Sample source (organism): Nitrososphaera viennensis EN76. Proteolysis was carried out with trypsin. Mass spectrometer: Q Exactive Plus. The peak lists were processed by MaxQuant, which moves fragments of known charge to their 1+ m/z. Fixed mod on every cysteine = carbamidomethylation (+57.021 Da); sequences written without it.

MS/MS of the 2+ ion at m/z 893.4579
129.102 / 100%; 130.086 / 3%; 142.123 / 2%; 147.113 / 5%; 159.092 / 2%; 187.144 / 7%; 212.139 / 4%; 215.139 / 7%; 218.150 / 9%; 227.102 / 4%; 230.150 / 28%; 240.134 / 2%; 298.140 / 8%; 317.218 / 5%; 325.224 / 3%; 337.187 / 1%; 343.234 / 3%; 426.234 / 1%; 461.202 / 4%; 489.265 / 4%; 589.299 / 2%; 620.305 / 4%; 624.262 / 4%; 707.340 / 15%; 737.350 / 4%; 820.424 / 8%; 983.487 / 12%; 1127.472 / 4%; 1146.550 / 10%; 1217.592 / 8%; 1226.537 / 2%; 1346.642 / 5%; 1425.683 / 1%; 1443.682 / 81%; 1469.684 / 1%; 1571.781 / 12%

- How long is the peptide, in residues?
  Peptide length = 16 residues.

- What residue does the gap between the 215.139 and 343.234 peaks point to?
  The observed gap, 128.095, agrees with the residue mass of lysine (K), 128.095.

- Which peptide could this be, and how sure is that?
  ITKPEAYYISMGDVAK (confidence 99%)

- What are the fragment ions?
  129.102 → y1-H2O
130.086 → y1-NH3
147.113 → y1
187.144 → a2
212.139 → internal TK-H2O
215.139 → b2
218.150 → y2
227.102 → internal PE
230.150 → internal TK
298.140 → internal PEA
317.218 → y3
325.224 → b3-H2O
343.234 → b3
426.234 → internal KPEA
461.202 → internal PEAY
489.265 → y5
620.305 → y6
707.340 → y7
737.350 → internal PEAYYI
820.424 → y8
983.487 → y9
1146.550 → y10
1217.592 → y11
1425.683 → y13-H2O
1443.682 → y13
1571.781 → y14